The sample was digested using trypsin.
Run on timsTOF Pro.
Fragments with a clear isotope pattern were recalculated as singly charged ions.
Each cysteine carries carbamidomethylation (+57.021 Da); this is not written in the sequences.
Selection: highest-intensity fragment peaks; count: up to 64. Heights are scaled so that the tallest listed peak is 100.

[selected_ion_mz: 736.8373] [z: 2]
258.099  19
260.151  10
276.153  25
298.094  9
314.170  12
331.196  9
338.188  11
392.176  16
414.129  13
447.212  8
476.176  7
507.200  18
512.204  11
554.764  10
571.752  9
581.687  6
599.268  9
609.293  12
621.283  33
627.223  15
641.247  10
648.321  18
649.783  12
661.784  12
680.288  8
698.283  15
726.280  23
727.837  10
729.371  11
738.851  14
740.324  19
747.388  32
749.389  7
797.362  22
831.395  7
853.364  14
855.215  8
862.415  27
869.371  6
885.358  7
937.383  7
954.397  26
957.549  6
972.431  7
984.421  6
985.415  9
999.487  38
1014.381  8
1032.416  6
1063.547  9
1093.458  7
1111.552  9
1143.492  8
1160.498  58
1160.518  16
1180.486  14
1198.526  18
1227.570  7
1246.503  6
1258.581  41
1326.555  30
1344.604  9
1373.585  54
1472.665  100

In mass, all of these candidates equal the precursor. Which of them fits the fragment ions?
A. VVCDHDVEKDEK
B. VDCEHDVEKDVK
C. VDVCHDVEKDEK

C, VDVCHDVEKDEK. In terms of matched b and y ions, the counts are 10 for A, 4 for B and 12 for C.

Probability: 99%
Interpreted peaks: 1472.665 is prec, 1373.585 is y11, 1258.581 is y10, 999.487 is y8, 621.283 is y10-NH3 2+, 747.388 is y6, 1326.555 is b11, 862.415 is y7, 954.397 is b8, 276.153 is y2, 726.280 is b6, 648.321 is y5, 1180.486 is b10-NH3, 314.170 is b3, 729.371 is y6-H2O, 727.837 is prec-H2O 2+, 599.268 is b10 2+, 571.752 is y9-NH3 2+